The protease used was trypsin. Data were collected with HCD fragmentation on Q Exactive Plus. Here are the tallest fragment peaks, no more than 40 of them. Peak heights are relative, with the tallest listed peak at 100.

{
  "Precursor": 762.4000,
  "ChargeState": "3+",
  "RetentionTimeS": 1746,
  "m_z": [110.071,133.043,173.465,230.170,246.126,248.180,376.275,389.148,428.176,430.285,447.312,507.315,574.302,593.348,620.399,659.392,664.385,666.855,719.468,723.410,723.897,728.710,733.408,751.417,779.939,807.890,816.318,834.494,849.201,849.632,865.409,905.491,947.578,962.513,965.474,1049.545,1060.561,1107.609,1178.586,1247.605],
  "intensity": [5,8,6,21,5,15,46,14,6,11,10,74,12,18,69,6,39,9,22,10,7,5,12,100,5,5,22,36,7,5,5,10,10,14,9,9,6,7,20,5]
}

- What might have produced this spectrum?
  [TMT6plex]-SIYASPGGSEC[Carbamidomethyl]LDVLMK[TMT6plex]
Match confidence: secure

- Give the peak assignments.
  imm C(cam) 133.043
whole tag 230.170
y1 376.275
int(C[Carbamidomethyl]LD) 389.148
int(PGGSE) 428.176
b2 430.285
y2 507.315
b3 593.348
y3 620.399
b4 664.385
y4 719.468
b5-H2O 733.408
b5 751.417
y5 834.494
b7 905.491
y6 947.578
b8 962.513
b9 1049.545
y7 1107.609
b10 1178.586

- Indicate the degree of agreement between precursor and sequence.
  With a calculated m/z of 762.4022, the error comes to -2.9 ppm.

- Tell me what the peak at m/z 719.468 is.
  m/z 719.468 is identified as y4, representing the last 4 residues (VLMK), charge 1+.